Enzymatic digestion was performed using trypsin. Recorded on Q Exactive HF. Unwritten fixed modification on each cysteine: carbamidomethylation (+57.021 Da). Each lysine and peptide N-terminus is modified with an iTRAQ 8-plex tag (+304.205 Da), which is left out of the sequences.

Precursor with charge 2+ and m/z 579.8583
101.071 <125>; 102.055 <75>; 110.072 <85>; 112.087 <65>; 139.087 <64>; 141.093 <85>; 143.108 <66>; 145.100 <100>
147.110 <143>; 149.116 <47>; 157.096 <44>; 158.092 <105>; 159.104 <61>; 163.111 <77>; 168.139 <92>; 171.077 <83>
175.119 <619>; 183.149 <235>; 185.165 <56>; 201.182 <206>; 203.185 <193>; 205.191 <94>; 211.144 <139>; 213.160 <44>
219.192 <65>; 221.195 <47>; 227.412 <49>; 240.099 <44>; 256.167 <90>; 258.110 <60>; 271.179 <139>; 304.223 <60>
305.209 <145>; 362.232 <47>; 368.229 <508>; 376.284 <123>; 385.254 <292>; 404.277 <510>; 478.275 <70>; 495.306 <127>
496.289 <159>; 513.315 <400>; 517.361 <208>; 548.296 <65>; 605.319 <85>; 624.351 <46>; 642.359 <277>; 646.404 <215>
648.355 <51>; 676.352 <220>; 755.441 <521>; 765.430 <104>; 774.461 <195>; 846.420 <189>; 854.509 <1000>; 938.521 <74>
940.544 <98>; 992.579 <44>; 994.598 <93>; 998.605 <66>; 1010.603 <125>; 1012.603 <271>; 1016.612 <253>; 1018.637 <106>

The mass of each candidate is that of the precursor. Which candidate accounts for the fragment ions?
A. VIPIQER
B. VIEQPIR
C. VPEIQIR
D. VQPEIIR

VIEQPIR, listed as B. Matched b and y ions per candidate: 5 for A, 9 for B, 3 for C and 3 for D.

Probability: 0.95
Ions assigned: {"175.119": "y1", "385.254": "y3", "513.315": "y4", "642.359": "y5", "755.441": "y6", "404.277": "b1", "517.361": "b2", "646.404": "b3", "774.461": "b4", "158.092": "y1-17", "271.179": "y2-17", "368.229": "y3-17", "495.306": "y4-18", "496.289": "y4-17", "624.351": "y5-18", "854.509": "b5-17", "376.284": "a1", "183.149": "PI-28 internal", "211.144": "PI internal", "101.071": "imm Q", "102.055": "imm E", "112.087": "imm R-17"}